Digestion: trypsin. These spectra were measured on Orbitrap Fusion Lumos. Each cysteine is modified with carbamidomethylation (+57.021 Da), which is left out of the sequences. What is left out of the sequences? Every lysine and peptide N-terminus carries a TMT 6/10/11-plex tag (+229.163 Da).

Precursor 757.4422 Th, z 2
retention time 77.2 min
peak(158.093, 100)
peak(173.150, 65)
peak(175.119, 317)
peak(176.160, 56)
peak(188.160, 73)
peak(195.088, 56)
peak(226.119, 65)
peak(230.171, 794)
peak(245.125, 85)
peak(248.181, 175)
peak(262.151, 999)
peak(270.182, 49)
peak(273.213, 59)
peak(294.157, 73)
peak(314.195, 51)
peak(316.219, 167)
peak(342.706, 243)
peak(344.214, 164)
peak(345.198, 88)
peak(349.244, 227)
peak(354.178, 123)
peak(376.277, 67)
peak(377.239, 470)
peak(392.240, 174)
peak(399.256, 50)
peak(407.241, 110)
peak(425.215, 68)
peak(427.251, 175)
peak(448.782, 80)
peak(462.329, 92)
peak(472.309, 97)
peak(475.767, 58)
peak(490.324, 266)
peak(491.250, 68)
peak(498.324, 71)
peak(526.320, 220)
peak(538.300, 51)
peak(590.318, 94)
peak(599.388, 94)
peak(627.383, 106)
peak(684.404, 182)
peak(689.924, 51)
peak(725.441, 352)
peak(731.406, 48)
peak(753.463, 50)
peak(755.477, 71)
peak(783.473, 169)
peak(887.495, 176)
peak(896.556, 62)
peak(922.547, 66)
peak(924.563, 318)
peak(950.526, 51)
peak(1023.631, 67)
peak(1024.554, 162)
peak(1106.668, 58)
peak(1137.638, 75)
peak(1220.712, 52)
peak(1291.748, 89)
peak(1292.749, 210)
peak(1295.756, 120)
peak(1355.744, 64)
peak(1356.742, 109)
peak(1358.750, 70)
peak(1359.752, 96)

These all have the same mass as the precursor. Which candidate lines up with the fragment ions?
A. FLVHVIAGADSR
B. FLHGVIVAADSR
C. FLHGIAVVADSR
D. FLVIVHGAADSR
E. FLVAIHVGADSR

Option B, FLHGVIVAADSR. For the b and y ions, the match counts are 6 for A, 13 for B, 9 for C, 7 for D and 6 for E.

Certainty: very high, 99%
Fragment assignments: 158.093 -> y1-NH3 | 175.119 -> y1 | 195.088 -> HG internal | 230.171 -> intact tag | 245.125 -> y2-NH3 | 262.151 -> y2 | 270.182 -> GVI internal | 294.157 -> HGV internal | 349.244 -> a1 | 377.239 -> b1 | 407.241 -> LHGV internal | 448.782 -> b6++ | 462.329 -> a2 | 472.309 -> b2-H2O | 490.324 -> b2 | 599.388 -> a3 | 627.383 -> b3 | 684.404 -> b4 | 731.406 -> y7 | 755.477 -> a5 | 783.473 -> b5 | 887.495 -> y9 | 896.556 -> b6 | 1024.554 -> y10 | 1137.638 -> y11